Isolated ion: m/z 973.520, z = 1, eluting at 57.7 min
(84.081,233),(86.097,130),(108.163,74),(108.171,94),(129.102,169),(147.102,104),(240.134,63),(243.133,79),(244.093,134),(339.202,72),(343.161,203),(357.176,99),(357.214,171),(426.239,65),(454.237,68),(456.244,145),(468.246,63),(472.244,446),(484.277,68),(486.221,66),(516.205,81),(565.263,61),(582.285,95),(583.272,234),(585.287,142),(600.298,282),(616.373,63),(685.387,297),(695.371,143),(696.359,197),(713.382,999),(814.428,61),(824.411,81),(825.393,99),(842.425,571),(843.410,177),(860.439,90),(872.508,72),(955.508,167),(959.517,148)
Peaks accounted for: 357.214 [b3] | 472.244 [b4] | 600.298 [b5] | 713.382 [b6] | 842.425 [b7] | 243.133 [y2-18] | 484.277 [y4-18] | 582.285 [b5-18] | 583.272 [b5-17] | 695.371 [b6-18] | 696.359 [b6-17] | 824.411 [b7-18] | 825.393 [b7-17] | 685.387 [a6] | 814.428 [a7] | 955.508 [precursor-18] | 244.093 [int DQ] | 343.161 [int VDQ] | 357.176 [int DQI] | 456.244 [int VDQI] | 486.221 [int DQIE] | 84.081 [K-17 immonium] | 86.097 [L/I immonium]
Assignment: KEVDQIEL (99%)
Mods: none; Molecular formula: C42H72N10O16; Theoretical neutral mass: 972.5128 Da; Share of listed intensity explained: 76%; Bond coverage: 5 of 7; Protein: Exocyst complex component 1 (EXOC1, Q9NV70); Protein positions: 226-233; Organism: Homo sapiens; Stretches of unproven order: K1-V3

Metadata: Source organism: Homo sapiens. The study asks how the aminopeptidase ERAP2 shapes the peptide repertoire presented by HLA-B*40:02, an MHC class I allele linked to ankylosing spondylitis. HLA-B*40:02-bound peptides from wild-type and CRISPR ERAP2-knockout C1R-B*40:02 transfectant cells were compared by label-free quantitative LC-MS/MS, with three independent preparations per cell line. Digestion protocol: none (no protease). Instrument and fragmentation method: Q Exactive, HCD.